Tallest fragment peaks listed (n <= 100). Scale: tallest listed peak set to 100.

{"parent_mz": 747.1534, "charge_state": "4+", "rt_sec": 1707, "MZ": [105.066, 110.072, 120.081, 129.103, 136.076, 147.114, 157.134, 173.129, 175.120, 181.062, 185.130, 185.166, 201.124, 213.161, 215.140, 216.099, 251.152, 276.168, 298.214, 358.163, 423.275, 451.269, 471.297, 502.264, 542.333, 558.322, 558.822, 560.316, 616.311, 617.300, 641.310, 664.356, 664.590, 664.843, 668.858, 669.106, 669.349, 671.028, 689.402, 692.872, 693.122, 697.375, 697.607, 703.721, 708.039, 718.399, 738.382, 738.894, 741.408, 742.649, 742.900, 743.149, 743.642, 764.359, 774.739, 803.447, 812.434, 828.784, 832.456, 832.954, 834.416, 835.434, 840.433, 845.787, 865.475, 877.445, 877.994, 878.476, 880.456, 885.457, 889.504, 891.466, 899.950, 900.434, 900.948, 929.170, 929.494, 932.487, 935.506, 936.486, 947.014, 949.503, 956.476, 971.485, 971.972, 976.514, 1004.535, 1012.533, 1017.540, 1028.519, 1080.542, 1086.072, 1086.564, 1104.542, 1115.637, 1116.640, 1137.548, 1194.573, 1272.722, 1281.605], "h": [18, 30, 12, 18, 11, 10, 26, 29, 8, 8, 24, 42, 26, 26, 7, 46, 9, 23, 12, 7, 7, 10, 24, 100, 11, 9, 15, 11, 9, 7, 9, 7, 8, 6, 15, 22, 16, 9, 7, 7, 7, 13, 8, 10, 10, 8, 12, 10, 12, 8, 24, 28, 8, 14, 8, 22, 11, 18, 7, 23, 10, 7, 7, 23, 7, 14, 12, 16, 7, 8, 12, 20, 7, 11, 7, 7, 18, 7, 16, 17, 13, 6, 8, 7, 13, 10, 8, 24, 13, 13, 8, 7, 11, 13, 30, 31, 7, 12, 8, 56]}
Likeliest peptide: SLLHTLAENHDFKRPHIVIFDPETR [99%]
Modifications: none
Calculated monoisotopic mass: 2984.5621 Da
Error: +7.5 ppm
Bonds covered: 12 of 24
Order not fixed by the main ion series: S1-L2, T5-E8, N9-H10, F12-I17, F20-D21, P22-E23
Matched peaks:
110.072	immonium H
120.081	immonium F
173.129	a2
175.120	y1
201.124	b2
276.168	y2
423.275	a4
451.269	b4
502.264	y4
616.311	b11 2+
703.721	b18 3+
741.408	b19 3+
742.649	parent-H2O 4+
742.900	parent-NH3 4+
743.149	parent-NH3 4+ 13C
764.359	y6
828.784	b21 3+
845.787	y21 3+
865.475	b8
877.445	y7
877.994	y14 2+
891.466	y22 3+
929.170	y23 3+
935.506	y15 2+
976.514	y8
Apparently also in the isolation window: ALLAADGHVTSVGDEGGFAPNLK, 3+, precursor 747.05. Ions: y1 147.114, b2 185.130, b3 298.214, y4 471.297, y5 542.333, y6 689.402, y8 803.447, y9 932.487, y11 1104.542

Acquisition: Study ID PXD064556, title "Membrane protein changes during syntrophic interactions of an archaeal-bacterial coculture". Species listed for the study: Nitratidesulfovibrio vulgaris str. Hildenborough and Methanococcus maripaludis S2. Conditions of this sample: material: whole cells; medium: CCMA medium, anaerobic, 37 °C; time: stationary phase. enzyme=trypsin. For these measurements the instrument was Orbitrap Exploris 480 and fragmentation was done by HCD.